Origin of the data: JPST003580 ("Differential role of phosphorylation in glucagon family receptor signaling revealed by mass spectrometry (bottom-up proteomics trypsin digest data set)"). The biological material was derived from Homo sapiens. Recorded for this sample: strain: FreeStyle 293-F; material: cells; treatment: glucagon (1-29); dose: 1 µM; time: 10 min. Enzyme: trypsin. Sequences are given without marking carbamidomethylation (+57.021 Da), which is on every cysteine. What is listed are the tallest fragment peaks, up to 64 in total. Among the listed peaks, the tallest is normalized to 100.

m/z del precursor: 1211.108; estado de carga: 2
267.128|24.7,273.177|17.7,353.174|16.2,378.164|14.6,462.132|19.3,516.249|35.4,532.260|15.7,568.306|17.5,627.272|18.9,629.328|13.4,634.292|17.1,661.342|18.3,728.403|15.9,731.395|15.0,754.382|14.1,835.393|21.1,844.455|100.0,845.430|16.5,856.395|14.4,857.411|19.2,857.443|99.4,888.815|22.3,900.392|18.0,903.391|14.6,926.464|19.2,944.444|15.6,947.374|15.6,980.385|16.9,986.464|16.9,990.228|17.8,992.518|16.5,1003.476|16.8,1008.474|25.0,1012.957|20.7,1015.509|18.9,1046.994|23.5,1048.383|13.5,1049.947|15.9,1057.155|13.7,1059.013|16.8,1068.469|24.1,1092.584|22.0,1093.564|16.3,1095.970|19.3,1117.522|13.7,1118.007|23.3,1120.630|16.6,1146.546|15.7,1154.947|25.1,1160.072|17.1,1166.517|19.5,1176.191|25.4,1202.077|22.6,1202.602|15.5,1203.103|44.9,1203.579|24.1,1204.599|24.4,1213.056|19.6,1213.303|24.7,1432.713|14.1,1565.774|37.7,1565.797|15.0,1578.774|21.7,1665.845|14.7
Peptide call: ELLCEIVSANAETFSPDVWIK (weak)
Measured neutral mass: 2420.201 Da
Peaks accounted for: 378.164 is internal ETF; 516.249 is b4; 844.455 is y7; 857.443 is b7; 926.464 is b8-H2O; 1015.509 is b9